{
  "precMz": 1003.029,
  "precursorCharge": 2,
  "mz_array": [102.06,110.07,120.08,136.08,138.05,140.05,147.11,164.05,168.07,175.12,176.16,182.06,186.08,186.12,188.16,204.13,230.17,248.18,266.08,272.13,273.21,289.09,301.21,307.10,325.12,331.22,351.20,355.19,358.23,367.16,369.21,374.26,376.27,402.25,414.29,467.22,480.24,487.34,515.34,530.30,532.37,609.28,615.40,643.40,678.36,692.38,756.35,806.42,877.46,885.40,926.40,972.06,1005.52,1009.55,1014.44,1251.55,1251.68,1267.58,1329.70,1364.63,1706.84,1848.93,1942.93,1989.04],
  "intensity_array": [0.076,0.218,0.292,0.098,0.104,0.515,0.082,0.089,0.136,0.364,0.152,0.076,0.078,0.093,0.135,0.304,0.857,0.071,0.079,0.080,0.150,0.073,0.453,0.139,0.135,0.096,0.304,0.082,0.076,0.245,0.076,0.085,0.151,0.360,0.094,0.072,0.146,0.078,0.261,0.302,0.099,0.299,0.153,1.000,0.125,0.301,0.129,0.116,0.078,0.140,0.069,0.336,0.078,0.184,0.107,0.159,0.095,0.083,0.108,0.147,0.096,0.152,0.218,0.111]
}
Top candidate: [+229.1629]-ATFEQAQIELDQLNR (99%)
Formula: C84[13C]4H142N23[15N]O29 | Calculated mass: 2004.0479 Da | Bonds covered: 8 of 14 | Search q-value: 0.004 | From protein: Tumor susceptibility gene 101 protein (NEMVEDRAFT_v1g244032, A7SAT5) | Residues: 283-297 | Precursor neutral mass: 2004.043 Da | Order taken from the database: F3-E4, I8-D11, Q12-N14
Ions assigned: 230.17 intact tag | 301.21 b1 | 175.12 y1 | 402.25 b2 | 530.30 y4 | 120.08 immonium F | 273.21 a1 | 678.36 b4 | 806.42 b5 | 374.26 a2 | 272.13 y2-NH3 | 1005.52 b7 | 877.46 b6 | 102.06 immonium E

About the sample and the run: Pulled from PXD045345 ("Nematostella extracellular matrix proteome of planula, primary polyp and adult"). The sample is from Nematostella vectensis. Experimental condition: material: decellularized mesoglea (extracellular matrix). The proteins had been digested by trypsin. Instrument = Q Exactive.